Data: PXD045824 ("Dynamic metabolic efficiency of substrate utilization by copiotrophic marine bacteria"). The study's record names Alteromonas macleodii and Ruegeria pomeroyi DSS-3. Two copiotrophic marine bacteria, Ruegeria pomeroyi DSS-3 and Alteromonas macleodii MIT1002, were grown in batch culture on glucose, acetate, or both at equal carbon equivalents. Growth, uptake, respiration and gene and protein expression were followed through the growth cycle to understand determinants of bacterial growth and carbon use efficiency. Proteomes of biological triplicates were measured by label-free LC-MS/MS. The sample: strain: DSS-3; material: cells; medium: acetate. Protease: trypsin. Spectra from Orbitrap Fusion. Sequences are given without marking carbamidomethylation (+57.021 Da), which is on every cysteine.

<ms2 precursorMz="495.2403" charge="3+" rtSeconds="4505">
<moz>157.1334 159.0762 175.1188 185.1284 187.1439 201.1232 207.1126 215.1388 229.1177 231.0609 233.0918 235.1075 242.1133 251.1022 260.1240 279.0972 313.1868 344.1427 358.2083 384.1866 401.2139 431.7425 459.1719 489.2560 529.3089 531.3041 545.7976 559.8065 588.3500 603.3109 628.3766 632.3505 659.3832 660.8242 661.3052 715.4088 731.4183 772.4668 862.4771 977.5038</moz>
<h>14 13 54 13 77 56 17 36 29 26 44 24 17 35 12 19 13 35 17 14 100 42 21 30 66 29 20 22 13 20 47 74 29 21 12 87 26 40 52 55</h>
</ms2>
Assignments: 175.1188 -> y1; 401.2139 -> y3; 529.3089 -> y4; 628.3766 -> y5; 715.4088 -> y6; 358.2083 -> y6(2+); 862.4771 -> y7; 431.7425 -> y7(2+); 977.5038 -> y8; 489.2560 -> y8(2+); 545.7976 -> y9(2+); 603.3109 -> y10(2+); 660.8242 -> y11(2+); 279.0972 -> b2; 384.1866 -> y3-NH3; 251.1022 -> a2; 201.1232 -> int(DL-CO); 207.1126 -> int(FS-CO); 229.1177 -> int(DL); 231.0609 -> int(DD); 235.1075 -> int(FS); 344.1427 -> int(DDL); 459.1719 -> int(DDLD)
Putative peptide: YDDLDFSVKPER [99%]
Mods: none
Monoisotopic mass: 1482.6991 Da
Matched intensity: 65%
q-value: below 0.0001
Protein match: 3-isopropylmalate dehydrogenase (leuB, Q5LWZ5)
Organism: Ruegeria pomeroyi
Precursor neutral mass: 1482.699 Da